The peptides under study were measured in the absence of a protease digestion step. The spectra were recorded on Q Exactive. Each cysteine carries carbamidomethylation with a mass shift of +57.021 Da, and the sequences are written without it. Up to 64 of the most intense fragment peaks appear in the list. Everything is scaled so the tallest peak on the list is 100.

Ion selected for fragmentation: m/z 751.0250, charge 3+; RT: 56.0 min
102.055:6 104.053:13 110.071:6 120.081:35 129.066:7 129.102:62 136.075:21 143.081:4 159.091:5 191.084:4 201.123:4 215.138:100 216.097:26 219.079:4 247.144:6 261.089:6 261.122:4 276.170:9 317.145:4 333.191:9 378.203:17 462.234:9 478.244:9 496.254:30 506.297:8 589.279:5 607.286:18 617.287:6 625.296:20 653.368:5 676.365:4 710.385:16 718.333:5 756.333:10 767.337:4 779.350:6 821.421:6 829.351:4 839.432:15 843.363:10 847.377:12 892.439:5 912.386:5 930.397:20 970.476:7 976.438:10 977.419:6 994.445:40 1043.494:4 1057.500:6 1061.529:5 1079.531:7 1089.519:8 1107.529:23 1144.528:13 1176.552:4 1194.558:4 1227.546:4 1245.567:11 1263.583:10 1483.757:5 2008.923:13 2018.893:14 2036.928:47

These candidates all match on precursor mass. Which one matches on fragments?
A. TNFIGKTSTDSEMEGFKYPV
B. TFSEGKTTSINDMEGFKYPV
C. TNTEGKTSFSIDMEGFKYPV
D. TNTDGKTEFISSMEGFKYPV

TNTDGKTEFISSMEGFKYPV, candidate D. Series b and y, matched ions: 9 for A, 8 for B, 10 for C and 18 for D.

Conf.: 99%
Peak assignments: 102.055 is Imm-E, 104.053 is Imm-M, 120.081 is Imm-F, 136.075 is Imm-Y, 191.084 is SM-CO internal, 201.123 is IS internal, 215.138 is y2, 216.097 is b2, 219.079 is SM internal, 261.089 is ME internal, 261.122 is YP internal, 276.170 is FK internal, 317.145 is b3, 333.191 is GFK internal, 378.203 is y3, 462.234 is EGFK internal, 496.254 is GFKY internal, 506.297 is y4, 617.287 is b6, 653.368 is y5, 710.385 is y6, 718.333 is b7, 821.421 is y7-H2O, 839.432 is y7, 847.377 is b8, 970.476 is y8, 976.438 is b9-H2O, 977.419 is b9-NH3, 994.445 is b9, 1057.500 is y9, 1079.531 is a10, 1089.519 is b10-H2O, 1107.529 is b10, 1144.528 is y10, 1176.552 is b11-H2O, 1194.558 is b11, 1263.583 is b12-H2O, 2008.923 is a18, 2018.893 is b18-H2O, 2036.928 is b18